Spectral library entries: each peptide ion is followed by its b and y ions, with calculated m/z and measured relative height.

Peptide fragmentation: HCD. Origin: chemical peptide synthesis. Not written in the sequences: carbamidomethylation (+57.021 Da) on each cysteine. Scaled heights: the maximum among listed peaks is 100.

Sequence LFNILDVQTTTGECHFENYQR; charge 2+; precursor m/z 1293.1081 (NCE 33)
175.119 15 y1
261.160 31 b2
303.178 8 y2
375.203 100 b3
466.241 11 y3
488.287 25 b4
580.284 20 y4
709.326 10 y5
716.398 6 b6
856.395 20 y6
935.413 6 y15^2
992.926 7 y16^2
993.454 13 y7
1153.484 17 y8
1282.527 7 y9
1339.548 19 y10
1440.596 19 y11
1541.644 17 y12
1642.691 32 y13
1770.750 15 y14
1869.818 10 y15
1984.845 10 y16

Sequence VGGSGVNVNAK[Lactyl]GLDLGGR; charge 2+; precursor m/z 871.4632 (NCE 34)
157.097 8 b2
175.119 32 y1
214.119 10 b3
289.162 25 y3
301.151 4 b4
358.172 20 b5
402.246 49 y4
457.241 9 b6
517.273 17 y5
571.283 9 b7
630.357 5 y6
670.352 8 b8
687.378 46 y7
887.495 30 y8
958.532 40 y9
1055.548 10 b11
1072.575 100 y10
1171.643 34 y11
1285.686 69 y12
1384.754 5 y13
1441.776 5 y14

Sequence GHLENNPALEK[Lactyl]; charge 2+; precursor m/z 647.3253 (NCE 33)
110.071 6 immonium H
195.088 100 b2
308.172 30 b3
333.154 2 b6^2
348.177 18 y2
381.680 7 b7^2
417.199 3 b8^2
437.214 7 b4
461.261 11 y3
532.298 3 y4
551.257 5 b5
618.815 7 y10^2
629.350 23 y5
665.300 24 b6
743.393 5 y6
762.353 1 b7
833.390 13 b8
857.436 11 y7
946.474 12 b9
986.479 24 y8
1099.563 40 y9

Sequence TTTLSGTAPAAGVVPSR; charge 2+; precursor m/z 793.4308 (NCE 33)
175.119 5 y1
203.103 5 b2
262.151 1 y2
304.150 5 b3
359.204 24 y3
417.234 1 b4
427.248 3 y9^2
458.272 9 y4
462.767 1 y10^2
504.266 1 b5
557.341 2 y5
561.288 1 b6
614.362 9 y6
662.336 1 b7
685.399 5 y7
733.373 1 b8
756.436 4 y8
853.489 100 y9
924.526 27 y10
1025.574 16 y11
1082.595 41 y12
1169.627 59 y13
1282.711 9 y14
1383.759 5 y15

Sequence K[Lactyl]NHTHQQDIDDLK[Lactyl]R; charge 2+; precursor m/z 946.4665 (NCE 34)
175.119 37 y1
452.225 18 b3
488.319 39 y3
553.273 10 b4
603.346 32 y4
670.334 6 y10^2
690.332 6 b5
718.373 6 y5
720.857 7 y11^2
789.387 14 y12^2
818.390 5 b6
831.457 27 y6
846.408 7 y13^2
946.484 100 y7
1061.476 10 b8
1074.543 17 y8
1202.601 32 y9
1289.587 10 b10
1339.660 35 y10
1440.708 21 y11

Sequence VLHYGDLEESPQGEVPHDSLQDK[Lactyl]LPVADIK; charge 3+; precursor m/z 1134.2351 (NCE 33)
147.113 36 y1
260.197 61 y2
350.219 100 b3
446.261 29 y4
642.382 98 y6
685.330 26 b6
713.336 26 b13^2
798.414 16 b7
825.938 18 y14^2
874.465 59 y15^2
927.457 30 b8
1143.532 27 b10
1653.776 18 b15
1747.922 23 y15

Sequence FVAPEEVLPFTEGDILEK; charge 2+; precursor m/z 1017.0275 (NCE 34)
147.113 6 y1
247.144 23 b2
276.155 3 y2
318.181 4 b3
389.239 6 y3
502.324 9 y4
574.795 2 y10^2
617.350 3 y5
673.319 3 b6
674.372 9 y6
772.388 3 b7
803.415 5 y7
904.462 7 y8
1051.531 6 y9
1148.583 100 y10
1261.667 27 y11
1360.736 7 y12
1489.778 4 y13
1618.821 4 y14
1715.874 6 y15

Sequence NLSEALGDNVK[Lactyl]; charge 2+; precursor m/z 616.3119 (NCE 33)
228.134 1 b2
315.166 72 b3
444.209 10 b4
515.246 6 b5
559.290 16 y10^2
717.378 24 y6
788.415 85 y7
917.457 100 y8
1117.573 6 y10

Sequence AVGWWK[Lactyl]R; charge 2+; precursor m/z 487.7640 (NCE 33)
171.113 15 b2
175.119 14 y1
228.134 3 b3
374.200 1 y4^2
375.235 8 y2
414.214 1 b4
452.245 1 y6^2
561.314 41 y3
747.394 11 y4
804.415 100 y5
903.484 2 y6

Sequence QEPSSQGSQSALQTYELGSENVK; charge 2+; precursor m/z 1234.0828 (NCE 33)
360.224 32 y3
576.299 29 y5
633.320 87 y6
634.312 35 y11^2
746.404 56 y7
875.447 27 y8
1038.510 78 y9
1139.558 100 y10
1267.616 46 y11
1380.701 35 y12
1451.738 29 y13
1538.770 47 y14

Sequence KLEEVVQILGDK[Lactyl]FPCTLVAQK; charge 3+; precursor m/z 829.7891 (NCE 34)
147.113 19 y1
275.171 13 y2
300.174 4 b5^2
346.208 17 y3
371.229 3 b3
445.277 22 y4
558.361 6 y5
599.340 18 b5
659.409 12 y6
698.408 18 b6
826.467 29 b7
939.551 36 b8
945.014 100 y16^2
1052.635 22 b9
1109.656 4 b10
1224.683 15 b11
1424.800 8 b12
1435.725 5 y12
1571.868 5 b13

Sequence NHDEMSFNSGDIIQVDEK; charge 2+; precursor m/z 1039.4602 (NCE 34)
147.113 23 y1
252.109 100 b2
276.155 43 y2
367.136 36 b3
391.182 43 y3
490.251 35 y4
496.179 47 b4
618.309 32 y5
627.219 18 b5
714.251 11 b6
731.393 31 y6
844.477 11 y7
975.362 13 b8
1217.601 26 y11
1234.443 31 b11
1347.527 16 b12
1364.669 17 y12
1451.701 10 y13
1460.611 10 b13